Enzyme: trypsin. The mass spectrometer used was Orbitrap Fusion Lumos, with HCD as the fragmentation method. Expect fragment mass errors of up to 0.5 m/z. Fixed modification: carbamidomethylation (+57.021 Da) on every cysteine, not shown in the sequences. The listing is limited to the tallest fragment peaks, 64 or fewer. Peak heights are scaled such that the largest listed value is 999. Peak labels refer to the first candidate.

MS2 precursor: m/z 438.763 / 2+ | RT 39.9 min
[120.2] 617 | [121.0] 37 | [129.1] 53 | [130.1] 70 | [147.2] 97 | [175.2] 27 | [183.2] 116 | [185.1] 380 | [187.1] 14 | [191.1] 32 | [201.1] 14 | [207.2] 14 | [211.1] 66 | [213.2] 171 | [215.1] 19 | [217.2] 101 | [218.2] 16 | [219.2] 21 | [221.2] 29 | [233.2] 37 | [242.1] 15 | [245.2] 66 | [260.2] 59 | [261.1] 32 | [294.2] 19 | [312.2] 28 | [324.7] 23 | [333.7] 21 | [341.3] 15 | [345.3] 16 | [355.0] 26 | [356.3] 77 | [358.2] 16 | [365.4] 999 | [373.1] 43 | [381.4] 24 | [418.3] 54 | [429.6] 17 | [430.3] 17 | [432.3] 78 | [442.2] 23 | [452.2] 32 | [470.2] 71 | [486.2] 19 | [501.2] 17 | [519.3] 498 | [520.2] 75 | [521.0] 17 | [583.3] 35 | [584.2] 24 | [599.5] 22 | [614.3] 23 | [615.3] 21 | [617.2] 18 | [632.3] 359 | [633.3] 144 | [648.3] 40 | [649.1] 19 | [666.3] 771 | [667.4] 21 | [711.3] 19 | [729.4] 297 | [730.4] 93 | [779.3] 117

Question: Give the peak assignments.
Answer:
147.2: y1
260.2: y2
418.3: y4
519.3: y5
632.3: y6
729.4: y7
365.4: y7^2
245.2: b2
730.4: b7
129.1: y1-18
130.1: y1-17
217.2: a2
520.2: y5 M+1
633.3: y6 M+1

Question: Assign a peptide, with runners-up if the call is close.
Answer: FPLTSAIK
Estimated confidence: 0.99
Other contenders: none in contention